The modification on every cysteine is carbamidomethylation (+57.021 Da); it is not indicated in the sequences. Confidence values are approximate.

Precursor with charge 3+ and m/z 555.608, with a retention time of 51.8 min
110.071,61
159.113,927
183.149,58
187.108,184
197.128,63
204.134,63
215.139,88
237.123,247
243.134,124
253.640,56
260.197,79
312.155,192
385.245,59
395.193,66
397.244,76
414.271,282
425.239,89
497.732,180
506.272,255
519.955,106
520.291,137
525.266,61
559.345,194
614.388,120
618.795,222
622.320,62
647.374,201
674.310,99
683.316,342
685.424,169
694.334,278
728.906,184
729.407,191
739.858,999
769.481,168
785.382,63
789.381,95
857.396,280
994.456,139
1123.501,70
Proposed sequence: SVIELEHYGMPFSR 99%
Modifications: none | Molecular formula: C75H113N19O22S | Calculated mass: 1663.8028 Da
Fragment annotation: 110.071 (imm. H); 159.113 (a2); 187.108 (b2); 215.139 (int(IE-CO)); 243.134 (int(IE)); 253.640 (y4++); 497.732 (y8++); 506.272 (y4); 618.795 (y10++); 674.310 (y11-H2O++); 683.316 (y11++); 694.334 (y6); 739.858 (y12++); 857.396 (y7); 994.456 (y8); 1123.501 (y9)

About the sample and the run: Proteins were digested with trypsin. MS/MS acquired on Orbitrap Ascend.